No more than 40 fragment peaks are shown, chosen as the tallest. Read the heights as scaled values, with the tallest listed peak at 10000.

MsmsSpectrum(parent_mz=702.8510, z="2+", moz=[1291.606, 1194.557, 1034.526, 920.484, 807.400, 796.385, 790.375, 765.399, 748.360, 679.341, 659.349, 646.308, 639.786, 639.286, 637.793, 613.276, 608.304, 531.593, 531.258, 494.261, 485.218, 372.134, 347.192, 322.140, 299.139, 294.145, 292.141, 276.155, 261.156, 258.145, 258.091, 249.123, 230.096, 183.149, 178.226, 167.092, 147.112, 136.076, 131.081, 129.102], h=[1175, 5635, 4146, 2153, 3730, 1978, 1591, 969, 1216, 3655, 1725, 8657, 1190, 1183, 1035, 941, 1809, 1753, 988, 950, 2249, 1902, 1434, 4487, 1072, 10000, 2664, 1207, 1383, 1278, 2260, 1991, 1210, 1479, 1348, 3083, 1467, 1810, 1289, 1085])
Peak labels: y(1) at 147.11, y(2) at 276.16, y(3) at 347.19, y(4) at 494.26, y(5) at 608.30, y(6) at 679.34, y(7) at 807.40, y(8) at 920.48, y(9) at 1034.53, y(10) at 1194.56, y(11) at 1291.61, y(11) 2+ at 646.31, b(4) at 485.22, y(1)-H2O at 129.10, y(2)-H2O at 258.15, y(7)-NH3 at 790.38, y(11)-NH3 2+ at 637.79, a(2) at 183.15, int PC[Carbamidomethyl]-CO at 230.10, int PC[Carbamidomethyl] at 258.09, int PC[Carbamidomethyl]N at 372.13, int PC[Carbamidomethyl]NLQ at 613.28
Best candidate: LPC[Carbamidomethyl]NLQANFAEK
Estimated probability: 0.99
Modified residues: carbamidomethylation on C3
Chemical formula: C61H97N17O19S
Neutral mass: 1403.687 Da

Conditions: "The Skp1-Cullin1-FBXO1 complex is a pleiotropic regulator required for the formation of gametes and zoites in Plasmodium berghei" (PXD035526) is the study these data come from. Taxonomy: Plasmodium berghei anka. The sample: strain: ANKA; extract: anti-HA co-immunoprecipitation.